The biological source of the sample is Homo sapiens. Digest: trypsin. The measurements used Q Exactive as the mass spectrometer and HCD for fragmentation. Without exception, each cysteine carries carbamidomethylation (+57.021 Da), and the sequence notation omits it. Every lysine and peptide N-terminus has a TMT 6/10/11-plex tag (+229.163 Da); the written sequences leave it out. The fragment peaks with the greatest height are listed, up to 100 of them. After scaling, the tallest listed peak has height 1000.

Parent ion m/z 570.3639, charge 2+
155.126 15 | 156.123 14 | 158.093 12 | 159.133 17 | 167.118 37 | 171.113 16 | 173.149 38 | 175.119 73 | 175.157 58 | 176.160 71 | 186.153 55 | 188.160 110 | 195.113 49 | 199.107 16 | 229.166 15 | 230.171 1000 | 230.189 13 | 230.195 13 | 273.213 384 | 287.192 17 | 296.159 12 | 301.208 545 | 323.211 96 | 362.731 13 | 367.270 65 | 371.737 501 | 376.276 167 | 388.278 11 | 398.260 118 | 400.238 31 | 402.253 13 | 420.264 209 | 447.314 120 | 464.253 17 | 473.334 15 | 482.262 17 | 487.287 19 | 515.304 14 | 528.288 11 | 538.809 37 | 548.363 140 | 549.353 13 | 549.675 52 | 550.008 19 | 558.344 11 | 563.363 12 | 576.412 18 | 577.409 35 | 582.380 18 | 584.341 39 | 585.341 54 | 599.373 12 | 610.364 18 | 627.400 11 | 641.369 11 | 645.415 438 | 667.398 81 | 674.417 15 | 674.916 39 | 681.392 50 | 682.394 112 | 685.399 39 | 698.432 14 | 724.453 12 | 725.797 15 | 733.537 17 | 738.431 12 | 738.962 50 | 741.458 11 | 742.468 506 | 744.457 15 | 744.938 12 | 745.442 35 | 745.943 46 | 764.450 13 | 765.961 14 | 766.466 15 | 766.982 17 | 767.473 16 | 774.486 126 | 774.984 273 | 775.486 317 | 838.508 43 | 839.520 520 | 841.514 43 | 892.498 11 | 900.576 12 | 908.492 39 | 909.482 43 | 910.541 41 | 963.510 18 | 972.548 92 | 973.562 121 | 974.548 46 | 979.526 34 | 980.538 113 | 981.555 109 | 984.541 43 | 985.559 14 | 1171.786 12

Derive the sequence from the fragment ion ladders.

With m/z 570.3639 and charge 2+, the precursor has a neutral mass of 1138.713 Da.

y ions in order from the C-terminus, measured from water plus a proton (19.018):
y1 376.276: +357.258 = K(+229.16)
y2 447.314: +71.038 = A
y3 548.363: +101.049 = T
y4 645.415: +97.052 = P
y5 742.468: +97.053 = P
y6 839.520: +97.052 = P
Subtracting the last y ion from MH+: 300.20 = A with the terminal +229.16

The b ions, taken from the N-terminus, build up from a proton (1.007):
b1 301.208: +300.201 = A with the terminal +229.16
b2 398.260: +97.052 = P
b(n) 764.450: +366.190 = unidentified residues
From the final b ion to the full peptide (MH+, water subtracted): 357.26 = K(+229.16)

With a calculated mass of 1138.712 Da, APPPTAK is the matched peptide.

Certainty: secure, 98%
Annotated peaks: 167.118 [int(PP-CO)], 171.113 [int(PT-CO)], 195.113 [int(PP)], 199.107 [int(PT)], 230.171 [tag ion], 273.213 [a1], 296.159 [int(PPT)], 301.208 [b1], 323.211 [y4++], 362.731 [y5-H2O++], 371.737 [y5++], 376.276 [y1], 398.260 [b2], 420.264 [y6++], 447.314 [y2], 464.253 [int(PPPTA)], 548.363 [y3], 627.400 [y4-H2O], 645.415 [y4], 724.453 [y5-H2O], 742.468 [y5], 764.450 [b6], 839.520 [y6]